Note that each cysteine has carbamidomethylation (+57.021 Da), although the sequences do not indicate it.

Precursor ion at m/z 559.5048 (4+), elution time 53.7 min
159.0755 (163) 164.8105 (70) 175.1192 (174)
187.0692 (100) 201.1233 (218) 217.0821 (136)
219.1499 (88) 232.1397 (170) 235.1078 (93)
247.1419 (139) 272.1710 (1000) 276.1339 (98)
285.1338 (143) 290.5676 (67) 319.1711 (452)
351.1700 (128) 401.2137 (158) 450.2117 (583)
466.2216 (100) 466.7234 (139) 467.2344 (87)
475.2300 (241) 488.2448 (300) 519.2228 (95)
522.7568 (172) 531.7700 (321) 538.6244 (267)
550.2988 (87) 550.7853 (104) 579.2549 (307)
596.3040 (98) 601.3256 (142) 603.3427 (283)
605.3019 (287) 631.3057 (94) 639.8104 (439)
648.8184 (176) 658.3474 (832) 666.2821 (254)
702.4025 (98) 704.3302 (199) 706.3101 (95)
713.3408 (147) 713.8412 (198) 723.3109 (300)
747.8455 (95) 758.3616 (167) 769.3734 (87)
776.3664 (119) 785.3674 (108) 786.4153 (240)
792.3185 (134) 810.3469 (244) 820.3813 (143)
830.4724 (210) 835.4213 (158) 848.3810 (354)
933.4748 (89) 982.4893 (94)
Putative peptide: EVAHRPGSDLFSESGSEMSGR
Probability: 99%
Elemental formula: C91H143N29O35S | Precursor error: -5.4 ppm | Share of listed intensity explained: 49% | Cleavages seen: 12 of 20 | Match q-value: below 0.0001 | Source protein: Elongator complex protein 1 (Elp1, G3H9F5) | Location: 1156-1176 | Precursor neutral mass: 2233.990 Da | Order not shown by the fragments: E1-D9
Matched peaks: {"175.12": "y1", "232.14": "y2", "319.17": "y3", "450.21": "y4", "579.25": "y5", "666.28": "y6", "723.31": "y7", "810.35": "y8", "475.23": "b9^2", "531.77": "b10^2", "605.30": "b11^2", "648.82": "b12^2", "713.34": "b13^2", "785.37": "b15^2", "792.32": "y8-H2O", "466.22": "b9-H2O^2", "522.76": "b10-H2O^2", "596.30": "b11-H2O^2", "639.81": "b12-H2O^2", "704.33": "b13-H2O^2", "747.85": "b14-H2O^2", "776.37": "b15-H2O^2", "820.38": "b16-NH3^2", "201.12": "a2", "217.08": "int SE", "235.11": "int FS", "713.84": "b13^2 iso1"}

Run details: The sample was prepared from Cricetulus griseus. The protein sample was treated with trypsin for digestion. Fragmentation by HCD; spectra measured on Orbitrap Eclipse.